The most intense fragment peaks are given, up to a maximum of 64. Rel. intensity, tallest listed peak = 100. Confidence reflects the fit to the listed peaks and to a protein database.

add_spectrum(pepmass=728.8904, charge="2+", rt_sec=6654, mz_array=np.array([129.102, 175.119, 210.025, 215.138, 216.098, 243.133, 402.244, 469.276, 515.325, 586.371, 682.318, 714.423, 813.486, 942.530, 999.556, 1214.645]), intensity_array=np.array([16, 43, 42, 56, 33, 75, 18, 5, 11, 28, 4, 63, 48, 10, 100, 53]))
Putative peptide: IESQGEVQALNIR
Conf.: near certain
Formula: C61H105N19O22; Explained intensity: 89%; Bonds covered: 9 of 12; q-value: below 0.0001; Source protein: Methyl-accepting chemotaxis transducer (PP_3557, Q88H08); Protein positions: 58-70; Species: Pseudomonas putida; Neutral mass: 1455.766 Da; Residues the ladder does not order: I1-E2, S3-Q4, N11-I12
Fragment assignments:
ion	m/z
y1	175.119
y3	402.244
y4	515.325
y5	586.371
y6	714.423
y7	813.486
y8	942.530
y9	999.556
y11	1214.645
b2	243.133
a2	215.138
internal SQ	216.098

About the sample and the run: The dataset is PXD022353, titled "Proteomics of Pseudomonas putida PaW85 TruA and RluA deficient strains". The material is from Pseudomonas putida KT2440. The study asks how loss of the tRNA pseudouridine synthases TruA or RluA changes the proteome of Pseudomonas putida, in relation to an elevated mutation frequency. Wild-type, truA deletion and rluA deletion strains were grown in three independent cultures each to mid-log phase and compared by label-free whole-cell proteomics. The protease here was trypsin. Measured on LTQ Orbitrap XL.